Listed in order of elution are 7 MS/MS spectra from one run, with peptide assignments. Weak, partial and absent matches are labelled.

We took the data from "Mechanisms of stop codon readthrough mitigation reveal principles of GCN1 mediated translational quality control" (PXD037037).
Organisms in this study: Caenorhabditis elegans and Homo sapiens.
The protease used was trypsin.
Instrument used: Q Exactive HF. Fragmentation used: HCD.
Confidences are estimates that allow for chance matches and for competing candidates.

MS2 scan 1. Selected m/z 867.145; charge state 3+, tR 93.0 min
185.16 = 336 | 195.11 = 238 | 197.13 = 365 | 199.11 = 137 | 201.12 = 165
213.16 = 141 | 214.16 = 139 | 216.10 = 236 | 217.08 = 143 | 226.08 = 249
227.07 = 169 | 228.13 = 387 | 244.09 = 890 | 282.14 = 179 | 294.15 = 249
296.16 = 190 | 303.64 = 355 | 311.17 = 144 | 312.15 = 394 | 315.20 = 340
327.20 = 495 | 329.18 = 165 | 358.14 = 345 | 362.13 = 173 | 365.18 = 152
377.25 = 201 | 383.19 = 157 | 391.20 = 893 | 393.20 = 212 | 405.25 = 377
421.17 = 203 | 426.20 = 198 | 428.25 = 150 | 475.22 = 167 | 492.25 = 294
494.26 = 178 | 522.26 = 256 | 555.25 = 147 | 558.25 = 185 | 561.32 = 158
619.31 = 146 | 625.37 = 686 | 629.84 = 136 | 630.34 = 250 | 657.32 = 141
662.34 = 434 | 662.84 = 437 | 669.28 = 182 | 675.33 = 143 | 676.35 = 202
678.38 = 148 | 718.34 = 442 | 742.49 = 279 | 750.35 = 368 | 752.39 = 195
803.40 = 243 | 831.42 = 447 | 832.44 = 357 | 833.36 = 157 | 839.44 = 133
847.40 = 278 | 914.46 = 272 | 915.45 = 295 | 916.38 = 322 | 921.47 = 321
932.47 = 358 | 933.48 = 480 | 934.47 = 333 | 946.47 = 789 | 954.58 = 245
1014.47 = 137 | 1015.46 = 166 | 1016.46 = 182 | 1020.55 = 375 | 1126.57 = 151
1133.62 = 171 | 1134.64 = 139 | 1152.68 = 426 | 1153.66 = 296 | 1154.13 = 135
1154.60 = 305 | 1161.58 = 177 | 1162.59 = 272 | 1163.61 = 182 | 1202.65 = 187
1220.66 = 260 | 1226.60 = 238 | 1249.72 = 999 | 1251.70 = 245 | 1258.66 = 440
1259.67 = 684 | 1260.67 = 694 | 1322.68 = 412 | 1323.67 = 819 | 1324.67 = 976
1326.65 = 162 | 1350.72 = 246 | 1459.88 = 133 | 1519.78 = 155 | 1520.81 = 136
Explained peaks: 742.49 (y6), 954.58 (y8 +PD), 1152.68 (y10 +PT), 1249.72 (y11 +P), 625.37 (y11²⁺), 1459.88 (y13 +PL), 1153.66 (y21²⁺), 197.13 (b2 +VP), 946.47 (b9), 1350.72 (b13)
Peptide: VPPPPETPMPPPLPPTPDQVIVRK, 0.90
Probable co-eluting peptide: NENPVDYTVQIPPSTTYAITPM[Oxidation]K (3+, m/z 865.76): 244.09 (b2), 294.15 (y2), 358.14 (b3), 391.20 (y3), 492.25 (y4), 669.28 (b6), 839.44 (y7), 1322.68 (y12)

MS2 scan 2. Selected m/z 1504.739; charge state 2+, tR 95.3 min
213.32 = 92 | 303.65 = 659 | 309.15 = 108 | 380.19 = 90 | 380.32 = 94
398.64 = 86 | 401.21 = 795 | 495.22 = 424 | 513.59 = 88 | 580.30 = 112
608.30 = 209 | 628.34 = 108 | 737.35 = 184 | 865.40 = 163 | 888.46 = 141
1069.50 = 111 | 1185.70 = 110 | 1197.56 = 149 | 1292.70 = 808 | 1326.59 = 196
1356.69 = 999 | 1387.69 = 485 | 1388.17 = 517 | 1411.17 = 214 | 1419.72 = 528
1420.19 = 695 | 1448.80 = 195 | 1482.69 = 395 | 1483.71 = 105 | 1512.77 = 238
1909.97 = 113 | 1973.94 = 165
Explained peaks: 401.21 (y3 +PER), 628.34 (y5 +QV), 888.46 (y7 +IM[Oxidation]), 1356.69 (y12), 1512.77 (y14 +GV), 1973.94 (y18), 1292.70 (y12-CH4SO), 1909.97 (y18-CH4SO), 1411.17 (y26-NH3²⁺), 309.15 (int PPN), 380.19 (int APPN), 495.22 (int PPNAD), 608.30 (int PPNADL)
Peptide: VAPPNADLEQGFQEGVPNASVIM[Oxidation]QVPER, 0.60

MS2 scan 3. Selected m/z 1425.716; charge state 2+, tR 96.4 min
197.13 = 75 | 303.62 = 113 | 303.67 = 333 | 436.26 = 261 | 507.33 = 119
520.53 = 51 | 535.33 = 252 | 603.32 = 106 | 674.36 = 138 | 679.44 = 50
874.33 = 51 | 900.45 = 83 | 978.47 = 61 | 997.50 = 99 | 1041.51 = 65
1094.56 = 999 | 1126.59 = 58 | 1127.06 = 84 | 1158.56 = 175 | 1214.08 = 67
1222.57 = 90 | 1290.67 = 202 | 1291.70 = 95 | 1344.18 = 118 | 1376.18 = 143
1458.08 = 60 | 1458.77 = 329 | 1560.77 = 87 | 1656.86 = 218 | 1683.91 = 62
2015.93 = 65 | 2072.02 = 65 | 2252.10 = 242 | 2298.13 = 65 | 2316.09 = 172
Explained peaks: 603.32 (y5), 674.36 (y6 +A), 900.45 (y8 +PE), 997.50 (y9 +P), 1094.56 (y10 +P), 1290.67 (y12 +PV), 1458.77 (y14 +PA), 1656.86 (y16 +PT), 2072.02 (y20), 2316.09 (y22 +PM[Oxidation]), 1158.56 (y22²⁺), 1222.57 (y23²⁺ +Q), 1376.18 (y26²⁺ +PPL), 197.13 (b2 +VP), 535.33 (b5 +PLQ), 1560.77 (b15), 2252.10 (y22-CH4SO), 2298.13 (y22-H2O), 1214.08 (y23-NH3²⁺), 1344.18 (y26-CH4SO²⁺), 507.33 (a5), 436.26 (int PPLQ)
Peptide: VPPLQPM[Oxidation]GPTC[Carbamidomethyl]PTPAPVPPPEAPSPFR, 0.99

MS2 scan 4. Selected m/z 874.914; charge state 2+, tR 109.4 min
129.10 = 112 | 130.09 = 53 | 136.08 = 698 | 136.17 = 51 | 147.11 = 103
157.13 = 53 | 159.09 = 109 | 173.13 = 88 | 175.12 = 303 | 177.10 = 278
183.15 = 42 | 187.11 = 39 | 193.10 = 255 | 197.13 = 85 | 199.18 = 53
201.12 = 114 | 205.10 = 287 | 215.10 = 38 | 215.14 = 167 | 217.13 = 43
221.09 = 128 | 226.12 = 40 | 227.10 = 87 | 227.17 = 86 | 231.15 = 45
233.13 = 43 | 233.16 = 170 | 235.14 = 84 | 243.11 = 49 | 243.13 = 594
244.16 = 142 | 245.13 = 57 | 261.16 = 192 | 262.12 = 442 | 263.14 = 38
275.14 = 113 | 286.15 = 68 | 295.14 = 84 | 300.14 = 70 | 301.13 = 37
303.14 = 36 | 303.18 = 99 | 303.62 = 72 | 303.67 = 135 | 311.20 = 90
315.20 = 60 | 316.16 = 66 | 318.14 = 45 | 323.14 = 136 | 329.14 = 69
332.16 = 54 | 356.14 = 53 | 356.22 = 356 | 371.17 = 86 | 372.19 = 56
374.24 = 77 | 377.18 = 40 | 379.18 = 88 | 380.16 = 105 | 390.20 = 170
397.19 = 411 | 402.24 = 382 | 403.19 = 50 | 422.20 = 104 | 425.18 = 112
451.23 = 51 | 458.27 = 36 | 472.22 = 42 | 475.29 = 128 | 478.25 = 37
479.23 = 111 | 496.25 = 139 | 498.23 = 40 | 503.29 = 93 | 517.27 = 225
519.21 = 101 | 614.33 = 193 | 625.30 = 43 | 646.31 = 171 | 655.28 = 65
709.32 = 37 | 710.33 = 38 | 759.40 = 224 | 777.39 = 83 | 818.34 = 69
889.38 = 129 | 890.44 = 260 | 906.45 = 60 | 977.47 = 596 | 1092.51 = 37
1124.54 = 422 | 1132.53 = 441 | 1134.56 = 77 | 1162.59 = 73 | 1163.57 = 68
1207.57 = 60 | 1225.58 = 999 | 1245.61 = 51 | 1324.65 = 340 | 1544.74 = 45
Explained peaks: 175.12 (y1 +R), 303.18 (y2 +Q), 402.24 (y3 +V), 517.27 (y4 +D), 646.31 (y5 +E), 759.40 (y6 +L), 890.44 (y7 +M), 977.47 (y8 +S), 1124.54 (y9 +F), 1225.58 (y10 +T), 1324.65 (y11 +V), 1544.74 (y13 +GY), 205.10 (b2 +GF), 262.12 (b3 +G), 425.18 (b4 +Y), 625.30 (b6 +VT), 286.15 (y2-NH3), 1207.57 (y10-H2O), 177.10 (a2), 397.19 (a4), 173.13 (int VT-CO), 187.11 (int DV-CO), 193.10 (int GY-CO), 201.12 (int VT), 215.10 (int DV), 215.14 (int LE-CO), 221.09 (int GY), 235.14 (int YV-CO), 243.13 (int LE), 245.13 (int ML), 263.14 (int YV), 332.16 (int SML), 479.23 (int FSML), 136.08 (Y immonium)
Peptide: GFGYVTFSMLEDVQR, 0.99

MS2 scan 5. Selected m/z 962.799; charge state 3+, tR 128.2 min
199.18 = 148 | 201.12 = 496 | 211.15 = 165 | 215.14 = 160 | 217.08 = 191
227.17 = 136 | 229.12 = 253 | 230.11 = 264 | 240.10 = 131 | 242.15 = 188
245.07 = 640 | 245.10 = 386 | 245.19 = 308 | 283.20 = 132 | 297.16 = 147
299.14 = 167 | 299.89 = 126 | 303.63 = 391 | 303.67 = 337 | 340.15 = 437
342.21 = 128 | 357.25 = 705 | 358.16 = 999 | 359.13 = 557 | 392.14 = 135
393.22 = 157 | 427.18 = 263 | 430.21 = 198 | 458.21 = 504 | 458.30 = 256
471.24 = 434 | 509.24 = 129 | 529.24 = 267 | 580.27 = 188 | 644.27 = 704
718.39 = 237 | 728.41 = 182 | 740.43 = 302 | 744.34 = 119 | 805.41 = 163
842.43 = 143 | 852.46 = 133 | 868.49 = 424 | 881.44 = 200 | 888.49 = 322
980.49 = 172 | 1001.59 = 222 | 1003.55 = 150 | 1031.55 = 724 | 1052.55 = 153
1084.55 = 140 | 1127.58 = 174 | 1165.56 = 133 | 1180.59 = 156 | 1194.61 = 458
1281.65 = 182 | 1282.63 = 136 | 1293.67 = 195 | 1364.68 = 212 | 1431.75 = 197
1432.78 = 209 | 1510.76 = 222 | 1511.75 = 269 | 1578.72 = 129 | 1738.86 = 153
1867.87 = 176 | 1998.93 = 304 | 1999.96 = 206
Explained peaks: 245.19 (y2 +LI), 227.17 (b2 +IL), 740.43 (b6), 868.49 (b7 +Q), 1031.55 (b8 +Y), 1194.61 (b9 +Y), 1281.65 (b10 +S), 1510.76 (b12 +TQ), 1738.86 (b14 +ID), 1998.93 (b16 +EM), 342.21 (y3-H2O), 1364.68 (b11-H2O), 199.18 (a2), 1003.55 (a8), 340.15 (int DIE-H2O), 358.16 (int DIE), 458.21 (int PM[Oxidation]NV), 529.24 (int PM[Oxidation]NVA), 644.27 (int PM[Oxidation]NVAD)
Peptide: ILRDIEQYYSTQIDEMPM[Oxidation]NVADLI, 0.60 or ILRDIEQYYSTQIDEM[Oxidation]PMNVADLI, 0.30
The peaks do not settle the modification site.

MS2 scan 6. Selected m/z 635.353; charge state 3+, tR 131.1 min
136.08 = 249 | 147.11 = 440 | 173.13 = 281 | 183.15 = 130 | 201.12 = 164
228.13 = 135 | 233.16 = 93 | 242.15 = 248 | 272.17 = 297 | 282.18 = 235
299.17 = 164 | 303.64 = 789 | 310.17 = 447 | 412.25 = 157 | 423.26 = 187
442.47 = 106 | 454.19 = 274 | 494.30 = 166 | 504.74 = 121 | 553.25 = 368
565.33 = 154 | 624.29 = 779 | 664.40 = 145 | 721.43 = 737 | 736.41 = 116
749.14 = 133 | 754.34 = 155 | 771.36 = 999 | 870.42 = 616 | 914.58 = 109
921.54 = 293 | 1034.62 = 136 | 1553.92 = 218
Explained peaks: 147.11 (y1 +K), 310.17 (y2 +Y), 423.26 (y3 +L), 494.30 (y4 +A), 565.33 (y5 +A), 664.40 (y6 +V), 721.43 (y7 +G), 921.54 (y9 +SL), 1034.62 (y10 +L), 454.19 (b4), 553.25 (b5 +V), 624.29 (b6 +A), 771.36 (b7 +F), 870.42 (b8 +V), 303.64 (b6-H2O²⁺), 754.34 (b7-NH3), 173.13 (int LS-CO), 201.12 (int LS), 228.13 (int GVA), 242.15 (int AVA), 299.17 (int GVAA), 136.08 (Y immonium)
Peptide: NHMAVAFVLSLGVAALYK, 0.99

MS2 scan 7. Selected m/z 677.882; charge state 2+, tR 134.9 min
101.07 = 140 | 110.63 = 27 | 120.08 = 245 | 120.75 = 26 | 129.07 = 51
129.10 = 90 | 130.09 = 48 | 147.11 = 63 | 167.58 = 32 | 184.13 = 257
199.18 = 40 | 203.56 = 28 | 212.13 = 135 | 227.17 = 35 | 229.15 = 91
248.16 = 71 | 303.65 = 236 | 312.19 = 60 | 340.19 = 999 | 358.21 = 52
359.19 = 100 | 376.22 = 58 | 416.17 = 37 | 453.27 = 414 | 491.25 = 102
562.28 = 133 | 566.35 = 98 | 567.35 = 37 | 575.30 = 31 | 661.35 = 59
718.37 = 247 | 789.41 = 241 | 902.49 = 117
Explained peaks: 789.41 (y7), 902.49 (y8 +I), 227.17 (b2 +LL), 453.27 (b4 +EP), 566.35 (b5 +I), 199.18 (a2), 340.19 (int LEP)
Peptide: LLEPIGETVEVR, 0.90